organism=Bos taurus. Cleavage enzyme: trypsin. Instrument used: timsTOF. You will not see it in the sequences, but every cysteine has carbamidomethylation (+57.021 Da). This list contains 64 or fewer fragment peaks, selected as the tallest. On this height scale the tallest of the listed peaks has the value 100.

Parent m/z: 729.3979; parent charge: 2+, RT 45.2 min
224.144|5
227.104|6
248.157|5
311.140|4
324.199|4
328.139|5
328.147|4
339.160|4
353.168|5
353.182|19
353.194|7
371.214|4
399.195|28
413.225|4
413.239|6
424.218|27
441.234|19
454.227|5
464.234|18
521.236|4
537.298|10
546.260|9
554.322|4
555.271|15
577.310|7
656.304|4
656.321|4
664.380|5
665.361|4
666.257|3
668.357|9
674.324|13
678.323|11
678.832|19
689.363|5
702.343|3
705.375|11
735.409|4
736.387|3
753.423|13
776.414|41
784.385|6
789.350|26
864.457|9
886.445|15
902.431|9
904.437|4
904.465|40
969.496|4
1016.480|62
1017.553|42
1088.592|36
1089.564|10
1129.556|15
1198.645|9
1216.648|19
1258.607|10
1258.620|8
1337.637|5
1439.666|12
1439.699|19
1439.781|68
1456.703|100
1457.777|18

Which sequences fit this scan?
QLQALQAQLTDTK 99%

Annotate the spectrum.
248.157 [y2]; 464.234 [y4]; 577.310 [y5]; 705.375 [y6]; 353.194 [y6++]; 776.414 [y7]; 904.465 [y8]; 1017.553 [y9]; 1088.592 [y10]; 1216.648 [y11]; 665.361 [y12++]; 554.322 [b5]; 753.423 [b7]; 886.445 [y8-H2O]; 1198.645 [y11-H2O]; 224.144 [b2-H2O]; 353.182 [b3-NH3]; 424.218 [b4-NH3]; 537.298 [b5-NH3]; 664.380 [b6-H2O]; 735.409 [b7-H2O]; 736.387 [b7-NH3]; 864.457 [b8-NH3]
Further peaks fit a co-eluting peptide: TPELNLDQFHDK/2 at m/z 728.85, with 328.147 [b3]; 399.195 [y3]; 441.234 [b4]; 555.271 [b5]; 668.357 [b6]; 674.324 [y5]; 789.350 [y6]; 902.431 [y7]; 1016.480 [y8]; 1129.556 [y9]; 1258.607 [y10]